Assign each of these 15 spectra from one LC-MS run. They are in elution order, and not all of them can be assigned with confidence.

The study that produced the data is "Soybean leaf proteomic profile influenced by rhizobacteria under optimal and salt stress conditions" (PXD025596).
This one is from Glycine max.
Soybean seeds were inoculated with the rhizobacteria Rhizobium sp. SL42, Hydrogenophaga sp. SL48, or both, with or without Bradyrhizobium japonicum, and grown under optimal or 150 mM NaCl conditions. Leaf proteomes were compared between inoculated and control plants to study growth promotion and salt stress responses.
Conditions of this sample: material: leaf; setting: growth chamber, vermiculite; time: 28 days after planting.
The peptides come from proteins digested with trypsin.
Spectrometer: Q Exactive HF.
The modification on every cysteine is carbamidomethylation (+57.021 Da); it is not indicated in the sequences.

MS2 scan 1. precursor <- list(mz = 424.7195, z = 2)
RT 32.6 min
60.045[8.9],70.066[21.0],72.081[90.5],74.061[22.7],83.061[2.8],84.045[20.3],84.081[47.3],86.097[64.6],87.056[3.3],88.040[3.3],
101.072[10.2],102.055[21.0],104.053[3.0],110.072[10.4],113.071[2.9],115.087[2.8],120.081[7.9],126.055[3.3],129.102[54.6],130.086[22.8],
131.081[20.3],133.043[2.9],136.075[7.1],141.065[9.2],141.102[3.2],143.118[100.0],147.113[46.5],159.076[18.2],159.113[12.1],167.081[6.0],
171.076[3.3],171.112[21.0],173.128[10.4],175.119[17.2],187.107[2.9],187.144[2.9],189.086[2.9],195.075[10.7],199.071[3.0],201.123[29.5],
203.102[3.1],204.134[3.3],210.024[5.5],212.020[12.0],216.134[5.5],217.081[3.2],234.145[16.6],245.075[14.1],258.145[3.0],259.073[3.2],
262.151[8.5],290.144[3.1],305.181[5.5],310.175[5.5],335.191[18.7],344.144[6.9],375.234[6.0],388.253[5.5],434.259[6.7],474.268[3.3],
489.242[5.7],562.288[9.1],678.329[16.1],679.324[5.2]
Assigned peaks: 147.113 is y1+, 234.145 is y2+, 335.191 is y3+, 434.259 is y4+, 678.329 is y6+, 171.112 is b2+, 129.102 is y1-H2O+, 130.086 is y1-NH3+, 216.134 is y2-H2O+, 143.118 is a2+, 258.145 is a3+, 344.144 is int VDE, 60.045 is Imm-S, 72.081 is Imm-V, 74.061 is Imm-T, 84.045 is Imm-E-H2O, 84.081 is Imm-K-NH3, 88.040 is Imm-D, 102.055 is Imm-E
Leading candidate: AVDEVTSK (70%)

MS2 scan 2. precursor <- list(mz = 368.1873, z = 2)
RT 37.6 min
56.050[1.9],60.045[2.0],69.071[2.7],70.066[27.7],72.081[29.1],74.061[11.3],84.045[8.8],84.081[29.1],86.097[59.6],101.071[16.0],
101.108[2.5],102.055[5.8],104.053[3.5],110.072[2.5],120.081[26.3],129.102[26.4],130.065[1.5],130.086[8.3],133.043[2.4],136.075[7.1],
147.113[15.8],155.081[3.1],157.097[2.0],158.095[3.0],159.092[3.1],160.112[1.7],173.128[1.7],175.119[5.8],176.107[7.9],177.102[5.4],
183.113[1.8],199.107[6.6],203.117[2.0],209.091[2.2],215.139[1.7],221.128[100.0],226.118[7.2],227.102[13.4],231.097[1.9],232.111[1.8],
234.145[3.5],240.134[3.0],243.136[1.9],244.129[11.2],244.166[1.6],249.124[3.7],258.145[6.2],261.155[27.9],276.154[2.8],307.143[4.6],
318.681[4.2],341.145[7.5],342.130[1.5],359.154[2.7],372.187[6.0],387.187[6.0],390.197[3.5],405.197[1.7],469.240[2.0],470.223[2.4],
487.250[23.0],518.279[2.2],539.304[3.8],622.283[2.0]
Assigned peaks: no assignments
Leading candidate: no reliable match

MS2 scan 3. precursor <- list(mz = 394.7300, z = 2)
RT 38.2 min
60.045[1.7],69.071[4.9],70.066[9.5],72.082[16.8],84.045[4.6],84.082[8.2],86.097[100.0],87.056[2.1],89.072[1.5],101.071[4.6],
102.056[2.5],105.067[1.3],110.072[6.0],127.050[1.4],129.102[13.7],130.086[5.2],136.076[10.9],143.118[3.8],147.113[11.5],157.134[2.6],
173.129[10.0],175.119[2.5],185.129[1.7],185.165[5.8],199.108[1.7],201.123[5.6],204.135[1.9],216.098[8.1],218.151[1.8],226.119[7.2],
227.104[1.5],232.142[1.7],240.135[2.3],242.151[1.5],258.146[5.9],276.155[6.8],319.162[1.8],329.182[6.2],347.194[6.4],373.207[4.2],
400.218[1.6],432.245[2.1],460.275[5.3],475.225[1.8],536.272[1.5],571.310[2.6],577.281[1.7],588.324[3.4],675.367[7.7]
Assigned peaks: 147.113 is y1+, 276.155 is y2+, 347.194 is y3+, 460.275 is y4+, 675.367 is y6+, 201.123 is b2+, 329.182 is b3+, 129.102 is y1-H2O+, 130.086 is y1-NH3+, 258.146 is y2-H2O+, 571.310 is y5-NH3+, 173.129 is a2+, 157.134 is int LA-CO, 185.129 is int LA, 216.098 is int SQ, 242.151 is int QL, 400.218 is int SQLA, 60.045 is Imm-S, 84.045 is Imm-E-H2O, 84.082 is Imm-K-NH3, 86.097 is Imm-L/I, 101.071 is Imm-Q, 102.056 is Imm-E
Leading candidate: ISQLAEK (90%)

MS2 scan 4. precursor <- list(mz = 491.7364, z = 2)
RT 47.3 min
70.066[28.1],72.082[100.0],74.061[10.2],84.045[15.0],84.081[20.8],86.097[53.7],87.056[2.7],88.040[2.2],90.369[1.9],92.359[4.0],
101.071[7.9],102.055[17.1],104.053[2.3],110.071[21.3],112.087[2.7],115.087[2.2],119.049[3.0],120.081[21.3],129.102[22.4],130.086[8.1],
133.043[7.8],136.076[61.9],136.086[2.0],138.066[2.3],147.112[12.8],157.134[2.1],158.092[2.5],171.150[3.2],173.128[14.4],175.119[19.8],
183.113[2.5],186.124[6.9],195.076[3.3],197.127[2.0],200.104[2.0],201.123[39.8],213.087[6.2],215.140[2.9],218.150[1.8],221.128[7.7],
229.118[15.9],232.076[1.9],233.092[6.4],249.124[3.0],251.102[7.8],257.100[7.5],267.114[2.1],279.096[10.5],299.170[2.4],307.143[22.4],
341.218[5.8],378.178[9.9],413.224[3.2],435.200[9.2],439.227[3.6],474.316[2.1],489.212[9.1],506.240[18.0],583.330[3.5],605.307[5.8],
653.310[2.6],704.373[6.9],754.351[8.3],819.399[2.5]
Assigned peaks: 147.112 is y1+, 307.143 is y2+, 378.178 is y3+, 506.240 is y4+, 605.307 is y5+, 704.373 is y6+, 819.399 is y7+, 279.096 is b2+, 129.102 is y1-H2O+, 130.086 is y1-NH3+, 489.212 is y4-NH3+, 251.102 is a2+, 299.170 is int VQA, 72.082 is Imm-V, 84.045 is Imm-Q-NH3, 84.081 is Imm-K-NH3, 88.040 is Imm-D, 101.071 is Imm-Q, 133.043 is Imm-C(cam), 136.076 is Imm-Y
Leading candidate: YDVVQACK (90%)

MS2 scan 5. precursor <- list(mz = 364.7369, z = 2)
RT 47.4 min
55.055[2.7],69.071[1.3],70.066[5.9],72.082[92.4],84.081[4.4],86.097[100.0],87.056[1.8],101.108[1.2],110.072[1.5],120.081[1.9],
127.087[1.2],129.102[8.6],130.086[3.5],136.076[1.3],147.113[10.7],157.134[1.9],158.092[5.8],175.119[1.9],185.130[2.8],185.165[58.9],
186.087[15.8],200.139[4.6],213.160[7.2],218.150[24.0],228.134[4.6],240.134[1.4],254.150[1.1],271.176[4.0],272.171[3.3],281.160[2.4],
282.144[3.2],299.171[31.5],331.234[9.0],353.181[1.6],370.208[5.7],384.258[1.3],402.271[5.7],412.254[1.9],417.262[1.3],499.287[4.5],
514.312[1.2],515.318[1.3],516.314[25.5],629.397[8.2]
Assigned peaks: 147.113 is y1+, 218.150 is y2+, 331.234 is y3+, 402.271 is y4+, 516.314 is y5+, 629.397 is y6+, 213.160 is b2+, 129.102 is y1-H2O+, 130.086 is y1-NH3+, 200.139 is y2-H2O+, 384.258 is y4-H2O+, 499.287 is y5-NH3+, 185.165 is a2+, 157.134 is int AL-CO, 158.092 is int NA-CO, 185.130 is int AL, 186.087 is int NA, 228.134 is int IN, 299.171 is int INA, 370.208 is int NALA, 412.254 is int INAL, 72.082 is Imm-V, 84.081 is Imm-K-NH3, 86.097 is Imm-L/I, 87.056 is Imm-N, 101.108 is Imm-K
Leading candidate: VINALAK (95%)

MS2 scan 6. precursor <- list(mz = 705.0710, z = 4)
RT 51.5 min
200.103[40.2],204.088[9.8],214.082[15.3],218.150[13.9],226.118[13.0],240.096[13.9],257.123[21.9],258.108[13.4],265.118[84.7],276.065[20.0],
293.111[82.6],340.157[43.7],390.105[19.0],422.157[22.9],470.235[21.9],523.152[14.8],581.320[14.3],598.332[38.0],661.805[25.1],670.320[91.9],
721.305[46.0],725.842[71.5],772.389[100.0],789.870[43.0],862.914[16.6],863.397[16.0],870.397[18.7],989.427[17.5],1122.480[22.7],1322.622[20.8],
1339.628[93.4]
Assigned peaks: 218.150 is y2+, 470.235 is y4+, 598.332 is y5+, 1339.628 is y12+, 670.320 is y12++, 293.111 is b2+, 422.157 is b3+, 721.305 is b6+, 661.805 is y12-NH3++, 789.870 is y14-NH3++, 989.427 is b9-H2O+, 265.118 is a2+, 200.103 is int AQ, 226.118 is int QP, 257.123 is int QQ, 258.108 is int DAA
Leading candidate: YEELDAAQSSGAQQPQNADTDKHDAK (90%)

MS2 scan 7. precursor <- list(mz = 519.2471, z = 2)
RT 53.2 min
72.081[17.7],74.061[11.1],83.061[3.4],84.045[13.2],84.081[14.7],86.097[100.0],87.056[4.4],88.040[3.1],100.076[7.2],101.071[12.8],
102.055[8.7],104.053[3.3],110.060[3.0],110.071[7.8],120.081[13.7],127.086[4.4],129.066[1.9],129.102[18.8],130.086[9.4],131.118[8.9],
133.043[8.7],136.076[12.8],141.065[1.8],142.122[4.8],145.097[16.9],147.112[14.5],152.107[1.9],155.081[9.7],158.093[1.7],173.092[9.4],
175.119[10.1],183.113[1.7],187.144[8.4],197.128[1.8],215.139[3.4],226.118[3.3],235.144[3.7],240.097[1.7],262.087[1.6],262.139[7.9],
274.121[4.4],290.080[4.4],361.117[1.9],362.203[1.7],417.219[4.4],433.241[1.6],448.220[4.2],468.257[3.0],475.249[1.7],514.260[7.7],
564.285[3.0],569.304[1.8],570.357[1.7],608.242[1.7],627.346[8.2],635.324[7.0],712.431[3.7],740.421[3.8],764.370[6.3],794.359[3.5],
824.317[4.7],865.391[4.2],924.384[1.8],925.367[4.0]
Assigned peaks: 147.112 is y1+, 262.139 is y2+, 475.249 is y4+, 794.359 is y7+, 173.092 is b2+, 129.102 is y1-H2O+, 130.086 is y1-NH3+, 155.081 is b2-H2O+, 226.118 is b3-H2O+, 145.097 is a2+, 72.081 is Imm-V, 74.061 is Imm-T, 84.081 is Imm-K-NH3, 87.056 is Imm-N, 88.040 is Imm-D, 120.081 is Imm-F
Leading candidate: ATADGFNVDK (85%)
Probable second peptide in the scan: ICEAFGANR (2+), giving 175.119 is y1+, 274.121 is b2+, 417.219 is y4+, 564.285 is y5+, 635.324 is y6+, 764.370 is y7+

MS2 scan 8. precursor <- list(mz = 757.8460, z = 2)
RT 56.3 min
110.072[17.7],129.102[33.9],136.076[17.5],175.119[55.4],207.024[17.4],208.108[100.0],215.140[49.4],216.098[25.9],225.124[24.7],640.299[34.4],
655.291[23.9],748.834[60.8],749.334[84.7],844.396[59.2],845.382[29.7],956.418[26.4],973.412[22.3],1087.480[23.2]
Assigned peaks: 175.119 is y1+, 640.299 is y5+, 844.396 is y7+, 1087.480 is y9+, 956.418 is y8-NH3+, 208.108 is b2-H2O+, 748.834 is prec-H2O++, 749.334 is prec-NH3++, 216.098 is int TN, 136.076 is Imm-Y
Leading candidate: QPTTNEGFSSYQR (85%)

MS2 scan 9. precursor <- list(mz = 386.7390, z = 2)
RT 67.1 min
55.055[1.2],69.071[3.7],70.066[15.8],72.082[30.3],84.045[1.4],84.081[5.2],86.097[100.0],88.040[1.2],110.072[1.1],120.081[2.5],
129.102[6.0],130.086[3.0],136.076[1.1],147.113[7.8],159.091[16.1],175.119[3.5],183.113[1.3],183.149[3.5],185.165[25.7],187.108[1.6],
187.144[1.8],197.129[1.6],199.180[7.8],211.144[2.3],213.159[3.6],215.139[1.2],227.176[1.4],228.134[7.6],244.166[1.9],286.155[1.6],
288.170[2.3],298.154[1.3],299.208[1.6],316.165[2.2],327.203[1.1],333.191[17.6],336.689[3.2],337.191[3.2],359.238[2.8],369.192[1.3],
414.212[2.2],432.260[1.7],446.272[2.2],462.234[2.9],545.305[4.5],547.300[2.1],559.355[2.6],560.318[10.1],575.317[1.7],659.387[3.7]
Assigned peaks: 147.113 is y1+, 333.191 is y2+, 432.260 is y3+, 560.318 is y5+, 659.387 is y6+, 213.159 is b2+, 129.102 is y1-H2O+, 130.086 is y1-NH3+, 316.165 is y2-NH3+, 185.165 is a2+, 228.134 is int VGA, 286.155 is int VW, 327.203 is int VGAV, 414.212 is int GAVW, 72.082 is Imm-V, 84.081 is Imm-K-NH3, 86.097 is Imm-L/I, 159.091 is Imm-W
Leading candidate: IVGAVWK (75%)

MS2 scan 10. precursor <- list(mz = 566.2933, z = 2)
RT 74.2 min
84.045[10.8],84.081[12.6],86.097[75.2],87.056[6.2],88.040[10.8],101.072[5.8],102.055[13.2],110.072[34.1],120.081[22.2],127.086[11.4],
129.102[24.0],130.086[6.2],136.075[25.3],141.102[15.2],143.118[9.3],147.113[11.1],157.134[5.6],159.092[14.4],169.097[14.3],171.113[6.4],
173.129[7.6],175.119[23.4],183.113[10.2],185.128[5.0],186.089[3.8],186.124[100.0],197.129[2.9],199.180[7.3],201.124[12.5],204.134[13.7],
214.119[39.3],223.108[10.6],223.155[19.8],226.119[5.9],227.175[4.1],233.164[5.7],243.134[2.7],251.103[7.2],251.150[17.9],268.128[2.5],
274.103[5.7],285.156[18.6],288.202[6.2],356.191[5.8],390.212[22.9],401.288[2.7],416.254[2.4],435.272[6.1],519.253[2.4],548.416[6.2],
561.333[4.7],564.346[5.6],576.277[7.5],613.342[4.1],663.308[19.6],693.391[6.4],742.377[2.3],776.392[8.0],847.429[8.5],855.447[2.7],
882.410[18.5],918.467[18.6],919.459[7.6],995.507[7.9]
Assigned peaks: 147.113 is y1+, 204.134 is y2+, 390.212 is y3+, 519.253 is y4+, 576.277 is y5+, 663.308 is y6+, 776.392 is y7+, 847.429 is y8+, 918.467 is y9+, 214.119 is b2+, 285.156 is b3+, 356.191 is b4+, 742.377 is b8+, 129.102 is y1-H2O+, 130.086 is y1-NH3+, 268.128 is b3-NH3+, 87.056 is a1+, 186.124 is a2+, 143.118 is int VA-CO, 157.134 is int AI-CO, 171.113 is int VA, 173.129 is int IS-CO, 183.113 is int IS-H2O, 185.128 is int AI, 201.124 is int IS, 274.103 is int SGE, 84.045 is Imm-E-H2O, 84.081 is Imm-K-NH3, 86.097 is Imm-L/I, 102.055 is Imm-E, 159.092 is Imm-W
Leading candidate: NVAAISGEWGK (99%)

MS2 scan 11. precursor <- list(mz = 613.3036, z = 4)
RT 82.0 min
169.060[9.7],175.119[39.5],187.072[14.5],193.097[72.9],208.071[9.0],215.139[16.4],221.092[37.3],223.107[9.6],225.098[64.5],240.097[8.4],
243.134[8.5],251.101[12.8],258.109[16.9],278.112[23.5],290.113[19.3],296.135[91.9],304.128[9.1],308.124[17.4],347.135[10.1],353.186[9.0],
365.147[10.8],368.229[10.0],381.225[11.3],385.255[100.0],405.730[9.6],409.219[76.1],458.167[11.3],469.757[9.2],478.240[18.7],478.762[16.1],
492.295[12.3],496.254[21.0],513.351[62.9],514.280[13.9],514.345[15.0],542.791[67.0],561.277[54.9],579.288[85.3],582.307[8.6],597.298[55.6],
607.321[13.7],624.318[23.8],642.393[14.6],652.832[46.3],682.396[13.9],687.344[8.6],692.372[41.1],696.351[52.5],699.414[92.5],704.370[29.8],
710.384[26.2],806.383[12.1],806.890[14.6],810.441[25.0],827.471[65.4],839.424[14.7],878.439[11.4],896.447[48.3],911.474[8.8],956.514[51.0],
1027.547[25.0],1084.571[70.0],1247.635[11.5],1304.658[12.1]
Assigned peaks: 175.119 is y1+, 385.255 is y3+, 513.351 is y4+, 642.393 is y5+, 699.414 is y6+, 827.471 is y7+, 956.514 is y8+, 478.762 is y8++, 1027.547 is y9+, 514.280 is y9++, 1084.571 is y10+, 542.791 is y10++, 1247.635 is y11+, 624.318 is y11++, 1304.658 is y12+, 652.832 is y12++, 696.351 is y13++, 806.383 is y15++, 225.098 is b2+, 296.135 is b3+, 409.219 is b4+, 496.254 is b5+, 597.298 is b6+, 710.384 is b7+, 839.424 is b8+, 896.447 is b9+, 368.229 is y3-NH3+, 810.441 is y7-NH3+, 405.730 is y7-NH3++, 469.757 is y8-H2O++, 687.344 is y13-H2O++, 478.240 is b5-H2O+, 579.288 is b6-H2O+, 692.372 is b7-H2O+, 878.439 is b9-H2O+, 381.225 is a4+, 169.060 is int EG-H2O, 187.072 is int EG, 193.097 is int GY-CO, 215.139 is int TI, 221.092 is int GY, 223.107 is int YS-CO, 240.097 is int EQ-H2O, 243.134 is int IE, 251.101 is int YS, 258.109 is int EQ, 278.112 is int GYG, 290.113 is int GYS-H2O, 308.124 is int GYS, 365.147 is int GYSG, 806.890 is y15++ 13C
Leading candidate: SHALSTIEGYSGYGAEQGEKPLR (99%)

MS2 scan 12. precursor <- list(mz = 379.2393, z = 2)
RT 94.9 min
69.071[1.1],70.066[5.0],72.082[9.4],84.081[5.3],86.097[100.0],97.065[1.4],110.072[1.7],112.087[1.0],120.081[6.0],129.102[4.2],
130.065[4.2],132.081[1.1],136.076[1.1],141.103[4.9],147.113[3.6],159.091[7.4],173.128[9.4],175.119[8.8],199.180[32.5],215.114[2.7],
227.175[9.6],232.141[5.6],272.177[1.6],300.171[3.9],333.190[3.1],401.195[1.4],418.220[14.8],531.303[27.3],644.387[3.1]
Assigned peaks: 175.119 is y1+, 232.141 is y2+, 531.303 is y5+, 644.387 is y6+, 227.175 is b2+, 215.114 is y2-NH3+, 199.180 is a2+, 84.081 is Imm-K-NH3, 86.097 is Imm-L/I, 112.087 is Imm-R-NH3
Leading candidate: ILGNKGR (45%)

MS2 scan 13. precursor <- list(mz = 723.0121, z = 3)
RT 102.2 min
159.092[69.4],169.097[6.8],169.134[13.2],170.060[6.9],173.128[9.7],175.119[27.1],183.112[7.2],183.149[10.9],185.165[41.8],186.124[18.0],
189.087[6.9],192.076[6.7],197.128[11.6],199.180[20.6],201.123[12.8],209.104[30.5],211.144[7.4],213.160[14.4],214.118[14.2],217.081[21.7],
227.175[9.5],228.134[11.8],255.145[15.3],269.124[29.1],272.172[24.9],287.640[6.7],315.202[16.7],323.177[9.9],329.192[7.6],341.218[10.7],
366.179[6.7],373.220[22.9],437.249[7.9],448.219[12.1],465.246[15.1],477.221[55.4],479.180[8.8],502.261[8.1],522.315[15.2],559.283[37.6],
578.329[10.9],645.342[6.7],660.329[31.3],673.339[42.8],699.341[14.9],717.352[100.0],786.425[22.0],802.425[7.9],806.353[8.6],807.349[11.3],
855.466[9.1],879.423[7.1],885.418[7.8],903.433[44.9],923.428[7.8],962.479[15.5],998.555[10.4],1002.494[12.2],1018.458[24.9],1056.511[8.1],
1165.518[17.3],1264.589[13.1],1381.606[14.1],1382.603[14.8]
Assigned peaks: 175.119 is y1+, 272.172 is y2+, 373.220 is y3+, 502.261 is y4+, 559.283 is y5+, 660.329 is y6+, 717.352 is y7+, 903.433 is y8+, 1018.458 is y9+, 1165.518 is y10+, 1381.606 is y12+, 209.104 is b2+, 477.221 is b5+, 287.640 is b6++, 673.339 is b7+, 786.425 is b8+, 1002.494 is b10+, 1264.589 is b12+, 255.145 is y2-NH3+, 699.341 is y7-H2O+, 885.418 is y8-H2O+, 645.342 is a7+, 169.134 is int PV-CO, 173.128 is int IS-CO, 183.112 is int IS-H2O, 185.165 is int VI-CO, 189.087 is int SE-CO, 197.128 is int PV, 201.123 is int IS, 213.160 is int VI, 217.081 is int SE, 269.124 is int PGN, 366.179 is int PGNP, 465.246 is int PGNPV, 479.180 is int SEFD, 578.329 is int PGNPVI, 159.092 is Imm-W, 1382.603 is y12+ 13C
Leading candidate: AHPGNPVISEFDWGTGETPR (99%)

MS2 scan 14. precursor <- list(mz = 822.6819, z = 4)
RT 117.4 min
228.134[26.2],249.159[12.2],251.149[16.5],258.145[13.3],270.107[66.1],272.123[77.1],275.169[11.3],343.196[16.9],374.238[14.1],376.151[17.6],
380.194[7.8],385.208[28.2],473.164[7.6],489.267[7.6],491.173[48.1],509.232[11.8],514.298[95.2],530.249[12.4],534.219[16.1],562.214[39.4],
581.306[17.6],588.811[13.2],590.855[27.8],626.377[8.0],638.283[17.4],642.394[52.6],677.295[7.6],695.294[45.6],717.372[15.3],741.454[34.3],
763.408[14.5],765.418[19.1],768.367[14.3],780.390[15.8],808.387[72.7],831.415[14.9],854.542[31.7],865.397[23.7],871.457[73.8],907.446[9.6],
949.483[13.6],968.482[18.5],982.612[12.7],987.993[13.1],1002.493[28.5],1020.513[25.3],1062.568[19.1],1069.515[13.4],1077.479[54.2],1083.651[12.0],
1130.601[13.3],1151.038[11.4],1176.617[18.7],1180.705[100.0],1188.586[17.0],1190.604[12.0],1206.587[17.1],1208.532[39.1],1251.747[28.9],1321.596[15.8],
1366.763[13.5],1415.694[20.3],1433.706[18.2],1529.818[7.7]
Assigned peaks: 514.298 is y4+, 642.394 is y5+, 741.454 is y6+, 854.542 is y7+, 982.612 is y8+, 1083.651 is y9+, 1180.705 is y10+, 590.855 is y10++, 1251.747 is y11+, 626.377 is y11++, 1366.763 is y12+, 1529.818 is y13+, 765.418 is y13++, 871.457 is y15++, 581.306 is y15+++, 1020.513 is b11+, 1206.587 is b12+, 1433.706 is b14+, 717.372 is b14++, 509.232 is b6-H2O+, 1002.493 is b11-H2O+, 1188.586 is b12-H2O+, 1415.694 is b14-H2O+, 228.134 is int LN, 258.145 is int AVS, 343.196 is int TQL, 376.151 is int PDY, 491.173 is int PDYD, 562.214 is int PDYDA
Leading candidate: EGAPTAVSHGLWLNIPDYDAPTQLVKPLER (85%); alternatively EGVPTAASHGLWLNIPDYDAPTQLVKPLER (5%)

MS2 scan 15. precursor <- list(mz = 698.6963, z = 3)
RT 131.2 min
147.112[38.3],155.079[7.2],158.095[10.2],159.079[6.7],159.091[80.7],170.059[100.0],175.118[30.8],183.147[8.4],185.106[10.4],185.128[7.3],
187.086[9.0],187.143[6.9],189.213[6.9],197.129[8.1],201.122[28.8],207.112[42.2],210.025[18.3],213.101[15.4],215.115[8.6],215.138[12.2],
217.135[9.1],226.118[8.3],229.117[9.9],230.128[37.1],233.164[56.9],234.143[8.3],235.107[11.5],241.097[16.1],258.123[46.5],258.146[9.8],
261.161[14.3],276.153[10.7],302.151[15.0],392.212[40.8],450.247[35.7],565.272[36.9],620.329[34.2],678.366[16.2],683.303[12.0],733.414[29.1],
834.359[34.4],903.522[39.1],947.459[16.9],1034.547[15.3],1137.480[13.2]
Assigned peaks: 147.112 is y1+, 234.143 is y2+, 392.212 is y4+, 620.329 is y6+, 733.414 is y7+, 903.522 is y9+, 1034.547 is y10+, 834.359 is b8+, 947.459 is b9+, 302.151 is y6-NH3++
Leading candidate: YPNTGTEALLMGILVEGTSK (90%)